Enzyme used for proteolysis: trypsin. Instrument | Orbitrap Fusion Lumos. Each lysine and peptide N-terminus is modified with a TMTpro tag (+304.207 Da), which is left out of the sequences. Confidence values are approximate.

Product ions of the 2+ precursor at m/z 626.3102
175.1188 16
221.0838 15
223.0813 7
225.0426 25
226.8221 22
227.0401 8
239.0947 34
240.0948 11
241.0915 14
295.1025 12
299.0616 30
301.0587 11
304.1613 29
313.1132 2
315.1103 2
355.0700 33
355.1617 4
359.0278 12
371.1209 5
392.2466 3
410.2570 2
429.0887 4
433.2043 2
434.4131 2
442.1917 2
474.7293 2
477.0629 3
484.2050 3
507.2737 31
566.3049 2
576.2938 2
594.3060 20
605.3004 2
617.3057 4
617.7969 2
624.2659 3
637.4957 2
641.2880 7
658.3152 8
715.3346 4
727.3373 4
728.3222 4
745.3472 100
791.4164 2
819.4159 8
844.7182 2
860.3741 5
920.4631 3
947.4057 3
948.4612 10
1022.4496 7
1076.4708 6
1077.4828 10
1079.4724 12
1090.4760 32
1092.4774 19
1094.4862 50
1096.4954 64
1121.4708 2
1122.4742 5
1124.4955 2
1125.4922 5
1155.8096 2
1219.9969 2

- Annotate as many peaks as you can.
  * 175.1188 = y1
* 304.1613 = y2
* 355.1617 = internal-PQE
* 392.2466 = b1
* 433.2043 = y3
* 442.1917 = internal-SPQE
* 484.2050 = internal-PQEE
* 507.2737 = b2
* 566.3049 = a3
* 576.2938 = b3-H2O
* 594.3060 = b3
* 617.3057 = precursor-H2O++
* 617.7969 = precursor-NH3++
* 641.2880 = y5-NH3
* 658.3152 = y5
* 727.3373 = y6-H2O
* 728.3222 = y6-NH3
* 745.3472 = y6
* 791.4164 = a5
* 819.4159 = b5
* 860.3741 = y7
* 920.4631 = a6
* 948.4612 = b6

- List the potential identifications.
  1. SN[Deamidated]SPQEER (confidence 0.99)

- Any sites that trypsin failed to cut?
  The peptide contains none.

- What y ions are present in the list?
  y1, y2, y3, y5, y6 and y7.

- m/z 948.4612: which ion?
  The identity of the m/z 948.4612 peak is b6: the first 6 residues (SNSPQE), charge 1+.

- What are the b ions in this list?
  b1, b2, b3, b5 and b6.